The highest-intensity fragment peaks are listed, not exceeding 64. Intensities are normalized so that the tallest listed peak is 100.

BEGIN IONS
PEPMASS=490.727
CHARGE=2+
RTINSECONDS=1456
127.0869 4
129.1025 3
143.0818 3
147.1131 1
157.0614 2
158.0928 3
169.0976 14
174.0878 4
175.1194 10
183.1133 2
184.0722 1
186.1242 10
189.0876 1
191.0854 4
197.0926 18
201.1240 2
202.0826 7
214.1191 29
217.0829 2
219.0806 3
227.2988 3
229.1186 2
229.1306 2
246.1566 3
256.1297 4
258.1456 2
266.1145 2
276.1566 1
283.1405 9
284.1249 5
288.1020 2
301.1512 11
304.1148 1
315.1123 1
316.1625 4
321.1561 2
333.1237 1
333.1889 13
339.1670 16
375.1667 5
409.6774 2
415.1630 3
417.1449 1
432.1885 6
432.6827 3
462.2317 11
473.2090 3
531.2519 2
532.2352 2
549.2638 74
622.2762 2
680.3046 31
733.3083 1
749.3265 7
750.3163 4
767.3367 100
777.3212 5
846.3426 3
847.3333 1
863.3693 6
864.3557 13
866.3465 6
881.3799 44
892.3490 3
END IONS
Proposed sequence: VNSMSESAR
Estimated probability: 0.99
Mods: none | Calculated monoisotopic mass: 979.4393 Da | Matched intensity: 83% | Bonds covered: 8 of 8 | Residues whose order the peaks leave open: none
Identified fragments:
175.1194,y1
246.1566,y2
333.1889,y3
462.2317,y4
549.2638,y5
680.3046,y6
767.3367,y7
881.3799,y8
214.1191,b2
301.1512,b3
432.1885,b4
158.0928,y1-NH3
229.1306,y2-NH3
316.1625,y3-NH3
531.2519,y5-H2O
532.2352,y5-NH3
749.3265,y7-H2O
750.3163,y7-NH3
375.1667,y7-H2O^2
863.3693,y8-H2O
864.3557,y8-NH3
432.6827,y8-NH3^2
197.0926,b2-NH3
283.1405,b3-H2O
284.1249,b3-NH3
415.1630,b4-NH3
186.1242,a2
174.0878,NS-CO internal
184.0722,NS-H2O internal
189.0876,SE-CO internal
191.0854,SM-CO internal
202.0826,NS internal
217.0829,SE internal
219.0806,SM internal
304.1148,SES internal
315.1123,NSM-H2O internal
333.1237,NSM internal

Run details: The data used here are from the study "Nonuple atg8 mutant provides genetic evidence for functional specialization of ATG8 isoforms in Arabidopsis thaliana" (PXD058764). Derived from Arabidopsis thaliana. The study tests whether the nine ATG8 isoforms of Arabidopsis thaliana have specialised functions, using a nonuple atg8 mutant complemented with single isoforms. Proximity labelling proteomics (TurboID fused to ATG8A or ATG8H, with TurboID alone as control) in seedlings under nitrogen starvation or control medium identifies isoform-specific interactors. Recorded for this sample: strain: Col-0; material: seedlings, 7-day-old; extract: streptavidin pull-down of biotinylated proteins, on-bead trypsin digest. Cleaved with trypsin. Instrument and fragmentation method: Orbitrap Exploris 480, HCD.